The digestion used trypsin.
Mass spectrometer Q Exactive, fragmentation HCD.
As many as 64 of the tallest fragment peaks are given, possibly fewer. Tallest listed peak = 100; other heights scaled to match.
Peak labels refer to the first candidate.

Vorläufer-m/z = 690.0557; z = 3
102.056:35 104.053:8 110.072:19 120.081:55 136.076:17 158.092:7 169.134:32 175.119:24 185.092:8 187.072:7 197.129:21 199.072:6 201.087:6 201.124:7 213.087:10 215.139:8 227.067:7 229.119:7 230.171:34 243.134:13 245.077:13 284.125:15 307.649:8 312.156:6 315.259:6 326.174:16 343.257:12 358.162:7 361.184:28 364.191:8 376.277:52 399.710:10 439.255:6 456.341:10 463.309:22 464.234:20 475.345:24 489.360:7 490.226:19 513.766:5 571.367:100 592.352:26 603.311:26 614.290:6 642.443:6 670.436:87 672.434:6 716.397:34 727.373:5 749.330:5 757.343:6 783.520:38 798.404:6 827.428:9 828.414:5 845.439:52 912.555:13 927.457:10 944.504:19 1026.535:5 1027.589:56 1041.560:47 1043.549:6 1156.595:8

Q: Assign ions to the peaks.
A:
102.056 → immonium E
158.092 → y1-NH3
169.134 → internal-PV-CO
175.119 → y1
185.092 → internal-DP-CO
187.072 → internal-EG
197.129 → internal-PV
201.124 → internal-LD-CO
213.087 → internal-DP
215.139 → internal-LE-CO
227.067 → internal-ED-H2O
229.119 → internal-LD
230.171 → tag ion
243.134 → internal-LE
245.077 → internal-ED
312.156 → internal-DPV
315.259 → a1
326.174 → internal-PVE
343.257 → b1
358.162 → internal-LED
361.184 → y3
439.255 → internal-PVEL
456.341 → b2
490.226 → y4
571.367 → b3
603.311 → y5
642.443 → a4
670.436 → b4
716.397 → y6
783.520 → b5
827.428 → y7-H2O
828.414 → y7-NH3
845.439 → y7
912.555 → b6
944.504 → y8
1027.589 → b7
1041.560 → y9
1156.595 → y10

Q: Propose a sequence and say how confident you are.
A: [TMT6plex]-LLDVLEDPVELIEGER
Estimated probability: 99%
Runners-up: none

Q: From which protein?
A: Calsequestrin-1 (CASQ1, P31415), residues 153 to 168.

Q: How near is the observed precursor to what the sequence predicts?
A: The error is +7.3 ppm relative to the theoretical m/z of 690.0507.

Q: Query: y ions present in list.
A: y1, y3, y4, y5, y6, y7, y8, y9 and y10.